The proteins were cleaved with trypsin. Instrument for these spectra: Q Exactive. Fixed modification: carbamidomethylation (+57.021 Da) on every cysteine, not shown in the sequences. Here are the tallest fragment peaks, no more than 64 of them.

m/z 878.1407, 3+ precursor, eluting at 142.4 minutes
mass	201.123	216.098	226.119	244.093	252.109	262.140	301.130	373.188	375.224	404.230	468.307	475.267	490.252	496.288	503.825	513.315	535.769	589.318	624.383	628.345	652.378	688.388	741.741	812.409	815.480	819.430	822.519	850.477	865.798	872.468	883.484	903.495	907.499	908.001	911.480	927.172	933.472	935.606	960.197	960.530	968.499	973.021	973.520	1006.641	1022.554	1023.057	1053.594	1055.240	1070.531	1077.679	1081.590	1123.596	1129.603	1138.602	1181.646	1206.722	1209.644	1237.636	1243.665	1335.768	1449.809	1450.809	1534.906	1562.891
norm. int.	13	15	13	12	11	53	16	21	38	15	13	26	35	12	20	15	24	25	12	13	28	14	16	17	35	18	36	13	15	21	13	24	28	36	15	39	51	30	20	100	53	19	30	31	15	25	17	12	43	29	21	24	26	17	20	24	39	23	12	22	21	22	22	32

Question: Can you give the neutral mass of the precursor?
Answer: First m/z − 1.00728, then × 3: 2631.400 Da.

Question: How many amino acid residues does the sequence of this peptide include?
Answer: 24 residues long.

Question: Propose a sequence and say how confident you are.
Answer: VSAVRPLVLAAEENLHNMVVDLDK - 99%

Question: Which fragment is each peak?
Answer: 216.098 EN-CO internal, 244.093 EN internal, 252.109 HN internal, 262.140 y_2, 375.224 y_3, 468.307 b_9 2+, 490.252 y_4, 496.288 b_5-NH3, 503.825 b_10 2+, 513.315 b_5, 535.769 y_9 2+, 589.318 y_5, 688.388 y_6, 819.430 y_7, 822.519 b_8, 850.477 b_16 2+, 872.468 parent-NH3 3+, 907.499 b_17 2+, 908.001 b_17 2+ isotope, 933.472 y_8, 935.606 b_9, 973.021 b_18 2+, 973.520 b_18 2+ isotope, 1006.641 b_10, 1022.554 b_19 2+, 1023.057 b_19 2+ isotope, 1070.531 y_9, 1077.679 b_11, 1129.603 b_21 2+, 1138.602 y_20 2+, 1206.722 b_12, 1243.665 b_23 2+, 1335.768 b_13, 1449.809 b_14, 1450.809 b_14 isotope, 1534.906 a_15, 1562.891 b_15

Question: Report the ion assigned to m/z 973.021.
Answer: The m/z 973.021 peak is b_18 2+, meaning the first 18 residues (VSAVRPLVLAAEENLHNM), charge 2+.

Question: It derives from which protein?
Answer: MICOS complex subunit MIC60 (immt, A0A8C4DWH4), residues 334 to 357.